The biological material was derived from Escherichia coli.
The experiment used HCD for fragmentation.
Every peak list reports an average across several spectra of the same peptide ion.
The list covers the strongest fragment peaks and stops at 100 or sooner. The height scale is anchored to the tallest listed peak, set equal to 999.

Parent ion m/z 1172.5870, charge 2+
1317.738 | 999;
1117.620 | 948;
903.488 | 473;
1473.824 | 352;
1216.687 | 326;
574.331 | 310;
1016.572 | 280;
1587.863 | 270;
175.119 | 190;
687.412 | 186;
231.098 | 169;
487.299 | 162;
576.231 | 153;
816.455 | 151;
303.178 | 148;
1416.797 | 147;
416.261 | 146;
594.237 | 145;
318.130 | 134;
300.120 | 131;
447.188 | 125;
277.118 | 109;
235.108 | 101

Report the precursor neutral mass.
2343.159 Da, where the mass equals 2 times (m/z − 1.00728).

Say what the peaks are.
175.12: y1 | 303.18: y2 | 416.26: y3 | 487.30: y4 | 574.33: y5 | 687.41: y6 | 816.46: y7 | 903.49: y8 | 1016.57: y9 | 1117.62: y10 | 1216.69: y11 | 1317.74: y12 | 1416.80: y13 | 1473.82: y14 | 1587.86: y15 | 231.10: b2 | 318.13: b3 | 594.24: b5 | 300.12: b3-H2O | 447.19: b4-H2O | 576.23: b5-H2O | 235.11: internal SF | 277.12: internal FE

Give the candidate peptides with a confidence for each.
TESFEYNGVTVTLSELSALQR (prob. 0.99)

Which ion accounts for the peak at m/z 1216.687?
What appears at m/z 1216.687 is y11, namely the last 11 residues (VTLSELSALQR), charge 1+.

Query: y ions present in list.
y1, y2, y3, y4, y5, y6, y7, y8, y9, y10, y11, y12, y13, y14 and y15.

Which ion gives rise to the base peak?
The signal at m/z 1317.738 corresponds to y12, namely the last 12 residues (TVTLSELSALQR), charge 1+.